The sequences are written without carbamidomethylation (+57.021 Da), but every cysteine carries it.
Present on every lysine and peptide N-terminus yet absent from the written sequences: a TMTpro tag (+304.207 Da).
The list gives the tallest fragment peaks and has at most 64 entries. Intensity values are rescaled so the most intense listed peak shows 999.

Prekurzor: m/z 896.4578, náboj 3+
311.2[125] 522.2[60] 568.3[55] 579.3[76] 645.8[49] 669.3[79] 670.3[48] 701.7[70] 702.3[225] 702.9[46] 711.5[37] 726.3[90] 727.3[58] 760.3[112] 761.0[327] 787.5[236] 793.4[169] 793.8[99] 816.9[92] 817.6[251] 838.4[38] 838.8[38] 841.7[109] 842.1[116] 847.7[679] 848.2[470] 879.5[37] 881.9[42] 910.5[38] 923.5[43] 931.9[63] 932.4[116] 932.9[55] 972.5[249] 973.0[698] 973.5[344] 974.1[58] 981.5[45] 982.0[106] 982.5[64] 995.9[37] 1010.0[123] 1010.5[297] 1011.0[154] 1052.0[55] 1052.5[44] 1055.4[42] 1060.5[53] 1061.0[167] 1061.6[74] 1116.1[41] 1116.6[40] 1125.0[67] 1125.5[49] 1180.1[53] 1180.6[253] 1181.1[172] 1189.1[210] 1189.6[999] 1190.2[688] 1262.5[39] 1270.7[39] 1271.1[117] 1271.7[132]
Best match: AAQVGCMLATLVIETVGTQEYE
Conf.: 0.60
Could also be: something unlisted, 0.40
Precursor neutral mass: 2686.352 Da
Labelled peaks: y2 +YE = 311.2, y4 +QE = 568.3, y5 +T = 669.3, y6 +G = 726.3, y9 +ETV = 1055.4, b12^2+ = 760.3, b13^2+ +I = 816.9, b15^2+ +ET = 932.4, b16^2+ +V = 982.0, b17^2+ +G = 1010.5, b18^2+ +T = 1061.0, b20^2+ +QE = 1189.1, b21^2+ +Y = 1271.1, b16-18^2+ = 972.5, b20-18^2+ = 1180.1

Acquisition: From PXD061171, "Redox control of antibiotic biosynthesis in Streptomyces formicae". Origin (species): Streptomyces formicae. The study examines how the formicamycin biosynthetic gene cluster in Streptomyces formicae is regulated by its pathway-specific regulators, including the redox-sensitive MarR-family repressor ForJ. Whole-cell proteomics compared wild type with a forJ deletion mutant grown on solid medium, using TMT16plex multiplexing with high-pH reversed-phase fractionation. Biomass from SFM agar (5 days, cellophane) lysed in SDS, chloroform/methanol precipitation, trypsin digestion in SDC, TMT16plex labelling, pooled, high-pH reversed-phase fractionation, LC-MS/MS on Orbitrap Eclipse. Recorded for this sample: material: whole-cell biomass; medium: SFM agar; time: 5 days growth. Digestion: trypsin. Instrument and fragmentation method: Orbitrap Eclipse, CID. Fragment m/z values are accurate only to about 0.5.